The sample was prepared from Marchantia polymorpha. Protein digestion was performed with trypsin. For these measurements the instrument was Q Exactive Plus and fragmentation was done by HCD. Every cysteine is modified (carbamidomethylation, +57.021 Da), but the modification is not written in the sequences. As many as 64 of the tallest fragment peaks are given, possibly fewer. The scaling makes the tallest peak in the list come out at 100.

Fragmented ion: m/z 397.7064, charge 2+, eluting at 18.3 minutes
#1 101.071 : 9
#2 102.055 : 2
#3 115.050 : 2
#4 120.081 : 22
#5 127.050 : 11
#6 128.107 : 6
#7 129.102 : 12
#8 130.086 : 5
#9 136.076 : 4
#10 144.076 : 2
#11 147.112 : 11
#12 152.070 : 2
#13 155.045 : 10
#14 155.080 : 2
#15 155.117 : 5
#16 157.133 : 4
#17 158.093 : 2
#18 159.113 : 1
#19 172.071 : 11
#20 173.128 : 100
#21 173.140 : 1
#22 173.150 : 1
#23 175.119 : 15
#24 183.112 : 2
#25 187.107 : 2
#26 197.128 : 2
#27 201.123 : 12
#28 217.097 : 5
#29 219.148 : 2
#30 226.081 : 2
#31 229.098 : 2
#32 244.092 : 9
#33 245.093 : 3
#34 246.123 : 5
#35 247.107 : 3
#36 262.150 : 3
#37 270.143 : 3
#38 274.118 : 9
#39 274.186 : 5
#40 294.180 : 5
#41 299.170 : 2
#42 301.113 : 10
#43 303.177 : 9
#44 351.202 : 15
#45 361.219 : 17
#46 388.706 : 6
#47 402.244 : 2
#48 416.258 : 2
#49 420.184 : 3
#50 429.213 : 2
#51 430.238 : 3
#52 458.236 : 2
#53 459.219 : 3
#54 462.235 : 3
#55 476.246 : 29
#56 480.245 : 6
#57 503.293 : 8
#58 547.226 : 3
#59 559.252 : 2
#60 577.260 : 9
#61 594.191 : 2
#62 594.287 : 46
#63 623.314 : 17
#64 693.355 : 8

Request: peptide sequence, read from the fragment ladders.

The precursor sits at m/z 397.7064 with charge 2+, so the neutral mass is 793.398 Da.

y fragments, read from the C-terminus, starting with one water and one proton (19.018):
y1 147.112: +128.094 = K
y2 294.180: +147.068 = F
y3 351.202: +57.022 = G
y4 480.245: +129.043 = E
y5 594.287: +114.042 = N
y6 693.355: +99.068 = V
Between the last y ion and the whole peptide (MH+): 101.05 = T

Result: TVNEGFK, 793.397 Da (calculated).

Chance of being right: 99%
Identified fragments:
- immonium E, 102.055
- immonium F, 120.081
- y1-18, 129.102
- y1-17, 130.086
- y1, 147.112
- a2, 173.128
- b2-18, 183.112
- b2, 201.123
- internal NE-18, 226.081
- internal NE, 244.092
- y2, 294.180
- internal NEG, 301.113
- y3, 351.202
- y4-18, 462.235
- y4, 480.245
- y5-17, 577.260
- y5, 594.287
- y6, 693.355